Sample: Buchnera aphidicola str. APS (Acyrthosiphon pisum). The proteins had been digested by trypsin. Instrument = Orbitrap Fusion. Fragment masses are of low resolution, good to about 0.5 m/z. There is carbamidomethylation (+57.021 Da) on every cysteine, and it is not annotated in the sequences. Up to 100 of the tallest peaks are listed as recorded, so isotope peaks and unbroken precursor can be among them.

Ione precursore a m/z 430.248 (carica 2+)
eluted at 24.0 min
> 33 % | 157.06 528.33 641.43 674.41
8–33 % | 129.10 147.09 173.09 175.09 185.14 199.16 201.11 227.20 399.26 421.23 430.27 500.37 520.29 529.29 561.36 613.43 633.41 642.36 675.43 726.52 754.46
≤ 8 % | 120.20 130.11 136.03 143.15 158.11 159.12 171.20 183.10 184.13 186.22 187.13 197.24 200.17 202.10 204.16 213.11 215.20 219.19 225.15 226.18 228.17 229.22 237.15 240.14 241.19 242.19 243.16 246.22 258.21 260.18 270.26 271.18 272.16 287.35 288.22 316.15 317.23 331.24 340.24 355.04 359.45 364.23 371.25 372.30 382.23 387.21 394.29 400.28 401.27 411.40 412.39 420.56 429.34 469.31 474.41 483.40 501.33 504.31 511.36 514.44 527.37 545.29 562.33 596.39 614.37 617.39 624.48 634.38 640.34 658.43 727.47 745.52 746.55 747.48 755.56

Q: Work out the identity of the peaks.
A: 129.10 a1 | 201.11 y2-H2O | 219.19 y2 | 270.26 b2 | 371.25 a3 | 382.23 b3-NH3 | 399.26 b3 | 400.28 b3 M+1 | 421.23 precursor-H2O^2 | 528.33 b4 | 529.29 b4 M+1 | 613.43 a5 | 641.43 b5 | 642.36 b5 M+1 | 726.52 a6 | 754.46 b6 | 755.56 b6 M+1

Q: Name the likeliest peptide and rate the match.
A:
- RIEEILS: highly likely, 95%

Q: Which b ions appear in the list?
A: b2, b3, b4, b5 and b6.